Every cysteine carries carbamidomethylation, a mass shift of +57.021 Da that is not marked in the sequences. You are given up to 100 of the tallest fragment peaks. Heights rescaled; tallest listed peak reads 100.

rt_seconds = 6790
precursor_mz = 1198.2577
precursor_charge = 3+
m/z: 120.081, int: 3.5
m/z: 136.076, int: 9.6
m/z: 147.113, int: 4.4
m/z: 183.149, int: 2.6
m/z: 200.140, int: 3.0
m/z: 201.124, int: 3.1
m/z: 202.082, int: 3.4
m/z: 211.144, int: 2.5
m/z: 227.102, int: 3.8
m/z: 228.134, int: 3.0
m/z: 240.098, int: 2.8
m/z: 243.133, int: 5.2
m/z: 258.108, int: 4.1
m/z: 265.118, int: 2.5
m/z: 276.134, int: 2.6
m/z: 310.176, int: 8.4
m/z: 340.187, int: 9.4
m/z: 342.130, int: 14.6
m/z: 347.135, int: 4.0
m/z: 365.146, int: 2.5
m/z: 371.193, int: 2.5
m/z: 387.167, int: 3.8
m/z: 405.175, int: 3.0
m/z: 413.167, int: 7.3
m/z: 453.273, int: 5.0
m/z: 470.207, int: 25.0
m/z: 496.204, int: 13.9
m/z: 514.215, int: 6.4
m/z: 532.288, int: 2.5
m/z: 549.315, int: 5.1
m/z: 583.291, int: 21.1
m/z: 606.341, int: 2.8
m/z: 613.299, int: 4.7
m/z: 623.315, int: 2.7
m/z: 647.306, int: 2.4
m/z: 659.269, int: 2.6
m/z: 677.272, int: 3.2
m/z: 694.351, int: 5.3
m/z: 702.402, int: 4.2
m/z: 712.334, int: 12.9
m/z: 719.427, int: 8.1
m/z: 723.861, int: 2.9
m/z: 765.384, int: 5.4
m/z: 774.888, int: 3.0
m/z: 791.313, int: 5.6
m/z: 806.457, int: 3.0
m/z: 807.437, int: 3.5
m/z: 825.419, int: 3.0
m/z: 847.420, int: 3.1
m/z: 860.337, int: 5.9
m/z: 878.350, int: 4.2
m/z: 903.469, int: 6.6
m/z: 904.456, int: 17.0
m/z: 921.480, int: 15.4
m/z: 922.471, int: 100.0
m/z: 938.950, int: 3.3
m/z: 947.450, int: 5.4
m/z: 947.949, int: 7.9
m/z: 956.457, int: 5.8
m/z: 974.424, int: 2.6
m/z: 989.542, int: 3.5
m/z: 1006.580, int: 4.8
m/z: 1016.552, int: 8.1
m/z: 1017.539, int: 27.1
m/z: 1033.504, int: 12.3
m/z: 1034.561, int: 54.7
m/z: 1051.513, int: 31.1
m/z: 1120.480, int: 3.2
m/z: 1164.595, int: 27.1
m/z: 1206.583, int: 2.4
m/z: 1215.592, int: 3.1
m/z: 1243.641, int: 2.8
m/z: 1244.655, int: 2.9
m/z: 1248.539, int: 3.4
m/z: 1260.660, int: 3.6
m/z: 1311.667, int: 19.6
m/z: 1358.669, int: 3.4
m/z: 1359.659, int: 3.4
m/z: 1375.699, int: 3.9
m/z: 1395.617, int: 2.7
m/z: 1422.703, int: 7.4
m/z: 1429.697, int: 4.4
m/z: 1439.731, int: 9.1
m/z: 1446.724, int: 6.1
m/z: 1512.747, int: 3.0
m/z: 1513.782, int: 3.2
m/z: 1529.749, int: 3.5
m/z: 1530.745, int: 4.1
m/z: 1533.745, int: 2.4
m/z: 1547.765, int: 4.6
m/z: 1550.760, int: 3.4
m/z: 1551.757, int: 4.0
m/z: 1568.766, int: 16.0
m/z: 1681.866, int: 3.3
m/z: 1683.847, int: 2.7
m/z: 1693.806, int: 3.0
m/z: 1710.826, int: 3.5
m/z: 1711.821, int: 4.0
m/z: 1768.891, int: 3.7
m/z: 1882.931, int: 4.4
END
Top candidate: QVLAHGISDIPEDATYNSIEQFLEPLELCYK
Est. probability: 99%
PTMs: only the fixed ones | Formula: C161H246N38O53S | Error: +1.9 ppm | Backbone bonds with an ion: 26 of 30 | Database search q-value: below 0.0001 | From protein: Phosphoenolpyruvate carboxylase (A0A3Q7IBX1) | Location: 385-415 | Protein's organism: Solanum lycopersicum
Assigned peaks: 120.081: imm(F), 136.076: imm(Y), 147.113: y1, 183.149: internal IP-28, 200.140: a2, 201.124: internal IS, 202.082: internal NS, 211.144: internal IP, 227.102: internal PE, 228.134: b2, 240.098: internal EQ-18, 243.133: internal IE, 258.108: internal EQ, 265.118: internal TY, 276.134: internal QF, 310.176: y2, 340.187: internal IPE, 342.130: internal PED, 347.135: internal YNS-18, 365.146: internal YNS, 371.193: internal IEQ, 387.167: internal EQF-18, 405.175: internal EQF, 413.167: internal PEDA, 453.273: internal LEPL, 470.207: y3, 514.215: internal PEDAT, 532.288: b5-17, 549.315: b5, 583.291: y4, 606.341: b6, 613.299: internal PLELC, 702.402: b7-17, 712.334: y5, 719.427: b7, 723.861: b14^2, 765.384: b15-18^2, 806.457: b8, 825.419: y6, 903.469: b9-18, 904.456: b9-17, 921.480: b9, 922.471: y7, 947.450: b18-18^2, 947.949: b18-17^2, 956.457: b18^2, 1016.552: b10-18, 1017.539: b10-17, 1033.504: y8-18, 1034.561: b10, 1051.513: y8, 1164.595: y9, 1206.583: b22-17^2, 1243.641: b12-17, 1244.655: b12-17 isotope, 1260.660: b12, 1311.667: y10, 1358.669: b13-17, 1375.699: b13, 1422.703: y11-17, 1429.697: b14-17, 1439.731: y11, 1446.724: b14, 1529.749: b15-18, 1530.745: b15-17, 1547.765: b15, 1550.760: y12-18, 1551.757: y12-17, 1568.766: y12, 1681.866: y13, 1693.806: b16-17, 1710.826: b16, 1711.821: b16 isotope, 1768.891: y14, 1882.931: y15

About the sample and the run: The sample material stems from Solanum lycopersicum. Experimental condition: strain: Micro-Tom; material: stamens from 10 mm floral buds. Protease used: trypsin. Note that the instrument was Q Exactive.